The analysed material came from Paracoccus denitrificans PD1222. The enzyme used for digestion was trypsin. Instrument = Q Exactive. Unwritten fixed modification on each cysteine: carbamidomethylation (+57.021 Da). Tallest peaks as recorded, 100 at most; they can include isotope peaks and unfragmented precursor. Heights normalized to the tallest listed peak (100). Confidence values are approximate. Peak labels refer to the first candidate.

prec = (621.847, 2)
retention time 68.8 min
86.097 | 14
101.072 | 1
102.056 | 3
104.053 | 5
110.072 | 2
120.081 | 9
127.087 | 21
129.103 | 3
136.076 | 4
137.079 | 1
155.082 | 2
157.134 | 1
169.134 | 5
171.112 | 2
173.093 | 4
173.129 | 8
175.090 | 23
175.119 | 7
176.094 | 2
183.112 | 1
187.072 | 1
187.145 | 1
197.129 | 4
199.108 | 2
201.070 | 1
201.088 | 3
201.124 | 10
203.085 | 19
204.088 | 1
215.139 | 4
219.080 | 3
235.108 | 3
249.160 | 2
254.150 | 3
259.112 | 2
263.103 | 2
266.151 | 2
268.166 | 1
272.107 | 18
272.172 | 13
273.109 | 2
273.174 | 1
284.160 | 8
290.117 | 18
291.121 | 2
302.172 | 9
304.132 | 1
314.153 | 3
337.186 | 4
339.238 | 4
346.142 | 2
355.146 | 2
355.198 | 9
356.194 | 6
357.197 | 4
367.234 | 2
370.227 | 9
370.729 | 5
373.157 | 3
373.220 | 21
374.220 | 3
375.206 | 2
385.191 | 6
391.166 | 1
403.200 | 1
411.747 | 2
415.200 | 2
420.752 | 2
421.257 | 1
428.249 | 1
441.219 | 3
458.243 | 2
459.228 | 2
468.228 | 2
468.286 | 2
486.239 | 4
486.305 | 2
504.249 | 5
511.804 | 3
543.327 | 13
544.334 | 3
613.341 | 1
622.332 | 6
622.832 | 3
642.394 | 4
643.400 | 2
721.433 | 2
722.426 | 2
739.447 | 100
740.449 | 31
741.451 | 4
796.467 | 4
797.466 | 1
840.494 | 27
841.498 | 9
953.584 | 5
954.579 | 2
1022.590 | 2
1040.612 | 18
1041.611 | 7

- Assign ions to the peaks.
  86.10 (imm. L/I), 104.05 (imm. M), 169.13 (internal PV-CO), 171.11 (internal GI), 173.13 (internal SL-CO), 175.09 (a2), 175.12 (y1), 176.09 (a2 isotope), 183.11 (internal SL-H2O), 187.15 (internal LT-CO), 197.13 (internal PV), 199.11 (internal TP), 201.07 (internal MS-H2O), 201.12 (internal SL), 203.09 (b2), 204.09 (b2 isotope), 215.14 (internal LT), 219.08 (internal MS), 254.15 (internal PVG), 268.17 (internal GIP), 272.11 (b3-H2O), 273.11 (b3-H2O isotope), 284.16 (internal SLT-H2O), 290.12 (b3), 291.12 (b3 isotope), 302.17 (internal SLT), 355.20 (internal TPVG), 356.19 (y3-NH3), 367.23 (internal PVGI), 370.23 (y7 2+), 370.73 (y7 2+ isotope), 373.22 (y3), 374.22 (y3 isotope), 375.21 (a4), 385.19 (b4-H2O), 403.20 (b4), 411.75 (y8-H2O 2+), 420.75 (y8 2+), 421.26 (y8 2+ isotope), 486.24 (b5-H2O), 486.31 (y4), 504.25 (b5), 511.80 (y10-H2O 2+), 543.33 (y5), 544.33 (y5 isotope), 613.34 (p-NH3 2+), 642.39 (y6), 643.40 (y6 isotope), 721.43 (y7-H2O), 722.43 (y7-NH3), 739.45 (y7), 740.45 (y7 isotope), 741.45 (y7 2nd isotope), 840.49 (y8), 841.50 (y8 isotope), 953.58 (y9), 954.58 (y9 isotope), 1040.61 (y10), 1041.61 (y10 isotope)

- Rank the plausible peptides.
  {"AMSLTPVGIPTR": "firm"}

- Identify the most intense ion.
  Peak m/z 739.447 -> y7: the last 7 residues (PVGIPTR), charge 1+.

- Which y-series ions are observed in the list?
  y1, y3, y4, y5, y6, y7, y8, y9 and y10.